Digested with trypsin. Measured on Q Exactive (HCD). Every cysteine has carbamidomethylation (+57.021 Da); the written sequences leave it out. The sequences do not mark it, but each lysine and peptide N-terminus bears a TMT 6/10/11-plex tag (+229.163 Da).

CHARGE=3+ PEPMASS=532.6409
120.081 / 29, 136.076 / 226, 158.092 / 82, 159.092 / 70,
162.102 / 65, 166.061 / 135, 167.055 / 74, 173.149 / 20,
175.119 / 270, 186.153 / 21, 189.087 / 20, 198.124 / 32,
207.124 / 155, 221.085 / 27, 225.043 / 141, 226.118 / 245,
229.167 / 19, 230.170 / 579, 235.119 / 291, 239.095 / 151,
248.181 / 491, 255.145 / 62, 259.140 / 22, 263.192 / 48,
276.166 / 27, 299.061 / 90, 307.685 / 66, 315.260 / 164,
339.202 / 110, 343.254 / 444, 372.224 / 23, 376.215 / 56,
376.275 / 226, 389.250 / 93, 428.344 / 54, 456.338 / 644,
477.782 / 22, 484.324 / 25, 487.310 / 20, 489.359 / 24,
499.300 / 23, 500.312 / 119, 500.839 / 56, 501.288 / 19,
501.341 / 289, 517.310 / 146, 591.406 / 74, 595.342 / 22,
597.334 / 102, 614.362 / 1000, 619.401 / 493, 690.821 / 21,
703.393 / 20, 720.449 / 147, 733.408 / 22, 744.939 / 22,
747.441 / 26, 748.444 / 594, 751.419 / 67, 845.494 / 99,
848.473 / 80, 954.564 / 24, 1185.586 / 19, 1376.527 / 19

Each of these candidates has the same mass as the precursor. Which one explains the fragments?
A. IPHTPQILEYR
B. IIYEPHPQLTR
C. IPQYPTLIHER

The peptide is IIYEPHPQLTR (B). b and y ion matches: 2 for A, 14 for B and 2 for C.

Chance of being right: 99%
Fragment annotation: 136.076 imm(Y) | 158.092 y1-NH3 | 175.119 y1 | 198.124 internal PQ-CO | 207.124 internal PH-CO | 226.118 internal PQ | 230.170 cleaved tag | 235.119 internal PH | 259.140 y2-NH3 | 276.166 y2 | 307.685 y5^2 | 315.260 a1 | 339.202 internal PQL | 343.254 b1 | 372.224 y3-NH3 | 376.215 y6^2 | 389.250 y3 | 428.344 a2 | 456.338 b2 | 499.300 y4-H2O | 517.310 y4 | 591.406 a3 | 597.334 y5-NH3 | 614.362 y5 | 619.401 b3 | 720.449 a4 | 733.408 y6-H2O | 748.444 b4 | 751.419 y6 | 845.494 b5 | 848.473 y7